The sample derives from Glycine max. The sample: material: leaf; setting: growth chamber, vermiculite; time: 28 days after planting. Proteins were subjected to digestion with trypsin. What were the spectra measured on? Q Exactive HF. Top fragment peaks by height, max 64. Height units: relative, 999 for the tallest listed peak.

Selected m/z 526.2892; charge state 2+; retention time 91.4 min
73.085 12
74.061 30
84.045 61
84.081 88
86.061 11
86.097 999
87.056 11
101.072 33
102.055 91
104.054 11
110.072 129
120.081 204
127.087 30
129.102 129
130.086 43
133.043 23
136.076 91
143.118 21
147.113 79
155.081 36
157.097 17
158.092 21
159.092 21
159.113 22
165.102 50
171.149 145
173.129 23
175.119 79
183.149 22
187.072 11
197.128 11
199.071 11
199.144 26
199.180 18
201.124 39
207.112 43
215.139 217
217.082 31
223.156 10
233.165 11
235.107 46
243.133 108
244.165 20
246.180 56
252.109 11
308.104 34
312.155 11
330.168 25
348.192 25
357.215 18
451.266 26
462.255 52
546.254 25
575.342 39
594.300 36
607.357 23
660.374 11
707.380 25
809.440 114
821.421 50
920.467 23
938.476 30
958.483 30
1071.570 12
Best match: IESFLSEVK 99%
Chemical formula: C48H78N10O16; Mass error: +3.9 ppm; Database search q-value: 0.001; Measured neutral mass: 1050.564 Da
Fragment assignments: y1 (147.113) | y2 (246.180) | y4 (462.255) | y5 (575.342) | y7 (809.440) | y8 (938.476) | b2 (243.133) | b3 (330.168) | y1-18 (129.102) | y1-17 (130.086) | y3-18 (357.215) | y8-18 (920.467) | b3-18 (312.155) | a2 (215.139) | internal LS-28 (173.129) | internal ES-18 (199.071) | internal LS (201.124) | internal SF-28 (207.112) | internal ES (217.082) | internal SF (235.107) | internal SFL (348.192) | E-18 immonium (84.045) | K-17 immonium (84.081) | L/I immonium (86.097) | E immonium (102.055) | F immonium (120.081)
Another precursor seems to contribute: VVFC(cam)IHNIAYQGR/3 at m/z 526.27, with y1 (175.119) | b2 (199.144) | y5 (594.300) | y6 (707.380) | y7 (821.421) | y8 (958.483) | y9 (1071.570)